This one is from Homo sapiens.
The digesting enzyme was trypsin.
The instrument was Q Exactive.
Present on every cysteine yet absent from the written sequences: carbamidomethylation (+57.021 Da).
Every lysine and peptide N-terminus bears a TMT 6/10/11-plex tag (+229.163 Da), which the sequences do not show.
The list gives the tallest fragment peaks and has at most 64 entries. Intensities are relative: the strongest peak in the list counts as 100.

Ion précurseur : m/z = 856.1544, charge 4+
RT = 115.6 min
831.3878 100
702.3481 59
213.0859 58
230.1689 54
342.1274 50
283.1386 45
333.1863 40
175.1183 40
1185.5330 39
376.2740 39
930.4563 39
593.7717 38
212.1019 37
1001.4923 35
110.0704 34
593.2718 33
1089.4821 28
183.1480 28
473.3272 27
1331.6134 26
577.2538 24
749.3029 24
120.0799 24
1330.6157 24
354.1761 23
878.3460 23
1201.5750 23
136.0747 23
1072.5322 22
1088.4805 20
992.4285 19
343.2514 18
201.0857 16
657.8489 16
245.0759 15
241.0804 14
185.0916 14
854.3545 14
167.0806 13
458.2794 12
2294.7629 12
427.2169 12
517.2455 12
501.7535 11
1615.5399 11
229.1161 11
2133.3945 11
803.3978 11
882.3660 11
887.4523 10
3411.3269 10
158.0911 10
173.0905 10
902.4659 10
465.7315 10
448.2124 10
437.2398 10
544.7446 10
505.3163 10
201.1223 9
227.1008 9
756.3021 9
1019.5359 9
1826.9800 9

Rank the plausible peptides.
- IDEDEVAAEEPNAAVPDEIPPLEGDEDASR: 99%

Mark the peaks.
y1 (175.1183); y3 (333.1863); y4 (448.2124); y5 (577.2538); y7 (749.3029); y8 (878.3460); y10 (1088.4805); y10^2+ (544.7446); y11 (1185.5330); y11^2+ (593.2718); b1 (343.2514); b2 (458.2794); b4 (702.3481); b5 (831.3878); b6 (930.4563); b7 (1001.4923); b8 (1072.5322); b9 (1201.5750); b10 (1330.6157); y1-NH3 (158.0911); a5 (803.3978); a6 (902.4659); internal AE-CO (173.0905); internal PD-CO (185.0916); internal AE (201.0857); internal EV-CO (201.1223); internal PN (212.1019); internal PD (213.0859); internal EP (227.1008); internal EV (229.1161); internal DE (245.0759); internal PNA (283.1386); internal PDE (342.1274); internal PNAA (354.1761); internal EIPP (437.2398); whole tag (230.1689); y11^2+ iso1 (593.7717); b10 iso1 (1331.6134)